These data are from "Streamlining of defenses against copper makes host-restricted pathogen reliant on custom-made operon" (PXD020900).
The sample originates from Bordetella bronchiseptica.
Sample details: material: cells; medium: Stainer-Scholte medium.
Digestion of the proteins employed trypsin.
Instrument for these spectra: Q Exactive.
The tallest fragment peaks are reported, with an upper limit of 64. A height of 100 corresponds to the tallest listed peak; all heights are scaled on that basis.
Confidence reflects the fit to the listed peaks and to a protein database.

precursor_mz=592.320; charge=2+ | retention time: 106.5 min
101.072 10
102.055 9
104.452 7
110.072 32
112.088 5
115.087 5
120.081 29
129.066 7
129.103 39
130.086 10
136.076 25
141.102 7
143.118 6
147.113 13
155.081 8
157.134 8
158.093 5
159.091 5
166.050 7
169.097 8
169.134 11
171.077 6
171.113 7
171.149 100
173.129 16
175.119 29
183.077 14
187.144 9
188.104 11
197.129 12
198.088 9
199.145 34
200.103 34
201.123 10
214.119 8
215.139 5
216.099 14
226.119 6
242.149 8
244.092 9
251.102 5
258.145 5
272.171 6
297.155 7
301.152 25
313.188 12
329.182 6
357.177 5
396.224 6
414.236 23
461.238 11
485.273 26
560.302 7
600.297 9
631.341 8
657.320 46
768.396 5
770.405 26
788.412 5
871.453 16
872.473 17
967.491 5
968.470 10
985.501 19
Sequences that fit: {"VVNTLGDAID[Dehydrated]GK": "moderate", "VVNTLGD[Dehydrated]AIDGK": "very weak"}
Species: Bordetella bronchiseptica
Identified fragments, taking the likeliest candidate: 147.11: y1, 301.15: y3, 485.27: y5, 600.30: y6, 657.32: y7, 871.45: y9, 985.50: y10, 199.15: b2, 313.19: b3, 414.24: b4, 770.41: b8, 129.10: y1-H2O, 130.09: y1-NH3, 967.49: y10-H2O, 968.47: y10-NH3, 396.22: b4-H2O, 171.15: a2, 143.12: internal LG-CO, 171.11: internal LG, 187.14: internal TL-CO, 188.10: internal NT-CO, 197.13: internal TL-H2O, 198.09: internal NT-H2O, 214.12: internal VN, 215.14: internal TL, 216.10: internal NT, 244.09: internal GDA, 329.18: internal NTL, 357.18: internal LGDA